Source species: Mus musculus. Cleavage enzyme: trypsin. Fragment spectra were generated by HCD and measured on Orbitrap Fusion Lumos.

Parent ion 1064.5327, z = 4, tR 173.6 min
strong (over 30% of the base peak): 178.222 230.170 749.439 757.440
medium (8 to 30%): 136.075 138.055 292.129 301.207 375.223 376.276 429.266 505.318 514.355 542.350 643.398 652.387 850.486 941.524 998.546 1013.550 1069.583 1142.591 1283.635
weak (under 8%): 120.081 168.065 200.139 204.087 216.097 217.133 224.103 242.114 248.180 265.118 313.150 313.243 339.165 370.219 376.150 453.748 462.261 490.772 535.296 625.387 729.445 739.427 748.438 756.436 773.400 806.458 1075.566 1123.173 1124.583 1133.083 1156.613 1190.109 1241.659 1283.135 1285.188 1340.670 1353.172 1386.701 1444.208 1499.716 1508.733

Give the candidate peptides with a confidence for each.
[+229.1629]-AQITNPSGASTEC[+57.0215]FVK[+229.1629]DNADGTYQVEYTPFEK[+229.1629] (99%)

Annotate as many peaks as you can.
376.276 (y1), 505.318 (y2), 652.387 (y3), 749.439 (y4), 375.223 (y4^2), 850.486 (y5), 1013.550 (y6), 1142.591 (y7), 1241.659 (y8), 301.207 (b1), 429.266 (b2), 542.350 (b3), 643.398 (b4), 757.440 (b5), 941.524 (b7), 998.546 (b8), 1069.583 (b9), 1156.613 (b10), 1386.701 (b12), 1075.566 (b16^2), 1133.083 (b17^2), 1190.109 (b18^2), 1283.135 (b20^2), 1124.583 (y7-H2O), 625.387 (b4-H2O), 739.427 (b5-H2O), 1353.172 (b22-H2O^2), 514.355 (a3), 729.445 (a5), 216.097 (int. TN), 224.103 (int. PSG-H2O), 242.114 (int. PSG), 265.118 (int. TY), 292.129 (int. YQ), 313.150 (int. TNP), 120.081 (F immonium), 136.075 (Y immonium), 230.170 (whole tag), 1283.635 (b20^2 M+1)

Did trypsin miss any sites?
1: after K16.

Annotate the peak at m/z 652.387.
m/z 652.387 is y3: the last 3 residues (FEK), charge 1+.